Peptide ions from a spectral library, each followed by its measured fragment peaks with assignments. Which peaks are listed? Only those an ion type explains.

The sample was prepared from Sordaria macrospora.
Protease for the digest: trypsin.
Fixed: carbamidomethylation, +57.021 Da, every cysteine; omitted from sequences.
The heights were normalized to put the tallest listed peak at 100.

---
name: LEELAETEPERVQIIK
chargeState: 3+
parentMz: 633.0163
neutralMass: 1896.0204
mz_array: [215.139,243.134,982.603,827.951,706.889,1525.859,372.176,147.113,1212.694,260.197,606.850,671.369,1111.648,892.474,201.087,1412.767,818.949,259.091,491.801,354.167,723.412,1341.720,314.170,213.087,173.092,610.326,883.471,231.097,965.577,185.129,443.213,302.133,662.360,296.159,756.504,1524.751,373.279]
intensity_array: [100,76,55,48,42,37,32,22,21,21,16,15,13,13,12,12,11,11,10,10,9,8,7,7,6,6,5,5,5,5,5,5,4,3,3,3,3]
ann: ["a2","b2","y8","y14 2+","y12 2+","y13","b3","y1","y10","y2","y10 2+","y11 2+","y9","y15 2+","int(AE)","y12","y14-H2O 2+","int(EE)","y8 2+","b3-H2O","int(PERVQI)","y11","int(ELA)","int(ET-H2O)","int(AE-CO)","int(PERVQ)","y15-H2O 2+","int(ET)","y8-NH3","int(LA)","int(EELA)","int(AET)","y11-H2O 2+","int(ELA-H2O)","y6","b13","y3"]
Conf.: 0.99

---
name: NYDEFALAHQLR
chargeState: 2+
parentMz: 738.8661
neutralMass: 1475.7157
mz_array: [808.478,250.118,1199.613,955.547,624.354,553.320,1084.586,278.113,136.076,416.262,522.184,175.119,261.087,245.077,376.114,392.145,288.204,279.096,1066.574,375.130,723.256,607.332,505.157,791.449,730.351,938.517,600.313,1182.603,463.184,720.420,120.081,266.125,669.255,408.143,853.370,348.156,536.294,251.100,110.072,399.235]
intensity_array: [100,88,88,78,73,49,47,41,29,20,16,15,11,10,10,9,8,8,8,6,5,4,4,3,3,3,3,3,3,3,3,2,2,2,2,2,2,2,2,2]
ann: ["y7","a2","y10","y8","y5","y4","y9","b2","Y immonium","y3","b4","y1","b2-NH3","int(DE)","b3-NH3","int(DEF)","y2","int(YD)","y9-H2O","b3-H2O","b6-NH3","y5-NH3","b4-NH3","y7-NH3","precursor-NH3 2+","y8-NH3","y10 2+","y10-NH3","int(DEFA)","y6-NH3","F immonium","int(HQ)","b5","int(YDE)","b7","int(EFA)","y4-NH3","int(YD-CO)","H immonium","y3-NH3"]
Conf.: 0.99

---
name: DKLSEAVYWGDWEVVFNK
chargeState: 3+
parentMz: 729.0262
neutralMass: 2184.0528
mz_array: [159.091,1093.524,743.388,408.224,906.448,507.291,606.360,735.397,227.103,261.155,878.462,921.487,359.134,644.319,226.119,244.128]
intensity_array: [100,61,40,38,36,31,29,25,20,20,17,14,9,9,8,7]
ann: ["W immonium","y9","b7","y3","b8","y4","y5","y6","b2-NH3","y2","a8","y7","int(WGD)","b6","b2-H2O","b2"]
Conf.: 0.99

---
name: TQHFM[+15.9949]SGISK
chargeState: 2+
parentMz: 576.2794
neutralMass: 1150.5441
mz_array: [129.102,858.444,234.145,922.453,110.071,84.081,461.727,785.380,721.382,147.112,429.726,230.113,367.173,86.097,544.277,130.086,84.045,574.322,216.133,638.313,805.322,514.240,349.158,285.136,257.139,171.113,120.081]
intensity_array: [100,65,64,60,59,54,53,47,44,44,41,40,40,36,25,24,17,13,13,10,10,9,8,8,6,5,4]
ann: ["y1-H2O","y8-CH4SO","y2","y8","H immonium","K-NH3 immonium","y8 2+","y7","y7-CH4SO","y1","y8-CH4SO 2+","b2","b3","L/I immonium","precursor-CH4SO 2+","y1-NH3","Q-NH3 immonium","y6-CH4SO","y2-H2O","y6","b7","b4","b3-H2O","int(HF)","int(HF-CO)","int(GI)","F immonium"]
Conf.: 0.99

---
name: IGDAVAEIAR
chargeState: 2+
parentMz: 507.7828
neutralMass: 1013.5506
mz_array: [86.097,559.319,901.473,658.387,286.139,729.424,844.450,171.113,488.284,359.240,357.176,175.119,244.092,329.180,343.160,143.118,246.155,187.072,72.081,229.129,300.157,342.213,159.076,314.173,385.210,157.133,185.128]
intensity_array: [100,71,51,35,28,25,20,17,15,12,12,9,9,9,8,6,4,4,4,3,2,2,2,1,1,1,1]
ann: ["L/I immonium","y5","y9","y6","b3","y7","y8","b2","y4","y3","b4","y1","int(GDA)","a4","int(GDAV)","a2","y2","int(DA)","V immonium","y2-NH3","int(VAE)","y3-NH3","int(DA-CO)","int(AEI)","int(AEIA)","int(IA-CO)","int(IA)"]
Conf.: 0.99

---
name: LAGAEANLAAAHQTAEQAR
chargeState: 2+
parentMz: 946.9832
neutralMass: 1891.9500
mz_array: [1153.570,1082.538,940.455,1011.495,803.399,1381.699,1380.696,1266.652,675.339,1452.734,610.284,1451.731,740.391,374.215,242.150,627.311,723.371,574.293,811.427,329.145,313.186,882.459,1136.548,424.219,175.119,400.183,503.258,938.476,285.192,442.233,1219.627,794.407,258.110,513.270,1218.624,246.156,485.271,201.087,726.366,157.134,1319.671,185.128,556.277]
intensity_array: [100,90,79,67,36,31,29,28,27,24,24,17,15,13,12,12,12,11,10,9,9,8,8,8,8,7,7,7,7,7,6,6,6,6,5,5,5,4,4,4,4,3,3]
ann: ["y11","y10","y8","y9","y7","y13 13C","y13","y12","y6","y14 13C","b7-NH3","y14","b8","y3","b3","b7","b8-NH3","y5","b9","int(AEQ)","b4","b10","y11-NH3","b5-H2O","y1","int(AEQA)","y4","precursor-NH3 2+","a4","b5","b13 13C","b9-NH3","int(EQ)","b6","b13","y2","a6","int(AE)","y14 2+","a2","b14","b2","y5-H2O"]
Conf.: 0.99